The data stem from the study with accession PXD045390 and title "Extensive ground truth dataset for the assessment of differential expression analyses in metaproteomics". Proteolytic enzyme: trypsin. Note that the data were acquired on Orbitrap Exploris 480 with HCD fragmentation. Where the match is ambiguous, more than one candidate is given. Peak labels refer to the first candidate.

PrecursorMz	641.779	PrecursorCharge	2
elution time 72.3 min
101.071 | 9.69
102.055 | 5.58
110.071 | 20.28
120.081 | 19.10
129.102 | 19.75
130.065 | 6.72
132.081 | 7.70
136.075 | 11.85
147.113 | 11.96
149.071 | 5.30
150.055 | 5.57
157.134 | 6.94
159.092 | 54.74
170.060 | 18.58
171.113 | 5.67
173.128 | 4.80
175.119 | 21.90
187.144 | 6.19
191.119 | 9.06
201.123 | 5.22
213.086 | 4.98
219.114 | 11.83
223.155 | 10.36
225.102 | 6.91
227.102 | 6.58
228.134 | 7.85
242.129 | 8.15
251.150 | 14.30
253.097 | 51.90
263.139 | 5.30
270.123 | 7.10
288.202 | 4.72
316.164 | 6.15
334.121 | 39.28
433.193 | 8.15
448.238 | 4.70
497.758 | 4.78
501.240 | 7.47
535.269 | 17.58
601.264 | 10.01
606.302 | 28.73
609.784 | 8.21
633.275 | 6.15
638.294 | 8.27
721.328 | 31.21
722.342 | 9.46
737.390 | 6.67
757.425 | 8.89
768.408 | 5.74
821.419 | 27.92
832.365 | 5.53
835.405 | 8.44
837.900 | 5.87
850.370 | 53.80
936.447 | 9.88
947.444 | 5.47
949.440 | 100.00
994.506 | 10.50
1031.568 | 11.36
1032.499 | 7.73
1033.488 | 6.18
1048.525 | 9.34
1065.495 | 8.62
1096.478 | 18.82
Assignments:
- 102.06: E immonium
- 159.09: W immonium
- 175.12: y1
- 270.12: b2-CH4SO
- 288.20: y2
- 334.12: b2
- 433.19: b3
- 448.24: y3
- 535.27: y4
- 606.30: y5
- 609.78: precursor-CH4SO²⁺
- 633.28: precursor-NH3²⁺
- 721.33: y6
- 832.37: y7-H2O
- 850.37: y7
- 949.44: y8
- 1096.48: y9
Ranking:
- WM(+15.99)VEDASC(+57.02)LR [firm, 99%]
Modified residues: oxidation on M2 and carbamidomethylation on C8
Formula: C53H83N15O18S2
Share of listed intensity explained: 46%
Bond coverage: 9 of 9
Measured neutral mass: 1281.543 Da
Residues the ladder does not order: none